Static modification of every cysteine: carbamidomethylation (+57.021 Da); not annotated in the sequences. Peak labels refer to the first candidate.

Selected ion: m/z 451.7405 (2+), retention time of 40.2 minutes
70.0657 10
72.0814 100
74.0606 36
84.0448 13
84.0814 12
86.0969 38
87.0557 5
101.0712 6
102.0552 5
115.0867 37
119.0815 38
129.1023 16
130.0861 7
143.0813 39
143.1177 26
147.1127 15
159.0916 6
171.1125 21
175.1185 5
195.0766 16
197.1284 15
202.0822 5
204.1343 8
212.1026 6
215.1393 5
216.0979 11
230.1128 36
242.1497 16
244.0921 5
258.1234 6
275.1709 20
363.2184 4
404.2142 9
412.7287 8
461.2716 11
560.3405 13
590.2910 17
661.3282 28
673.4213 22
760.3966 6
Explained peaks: 72.0814 (immonium V) | 84.0448 (immonium E-H2O) | 84.0814 (immonium K-NH3) | 102.0552 (immonium E) | 115.0867 (a2) | 129.1023 (y1-H2O) | 130.0861 (y1-NH3) | 143.0813 (b2) | 143.1177 (int AV-CO) | 147.1127 (y1) | 159.0916 (immonium W) | 171.1125 (int AV) | 204.1343 (y2) | 242.1497 (b3) | 258.1234 (int AW) | 275.1709 (y3) | 404.2142 (y4) | 590.2910 (y5) | 661.3282 (y6) | 760.3966 (y7)
Proposed peptide: AAVAWEAGK
Conf.: 90%
PTMs: none
Chemical formula: C41H63N11O12
Calculated monoisotopic mass: 901.4658 Da
Share of listed intensity explained: 58%
Backbone bonds with an ion: 7 of 8
Order not shown by the fragments: none

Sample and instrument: Sampled organism(s): Mus musculus. Sample conditions: material: retina; genotype: wild type; health: healthy; time: postnatal day 38; setting: dark rearing to postnatal day 28, then cyclic light rearing for 9 days; sex: male. Cleaved with trypsin. MS instrument: Q Exactive | fragmentation: HCD.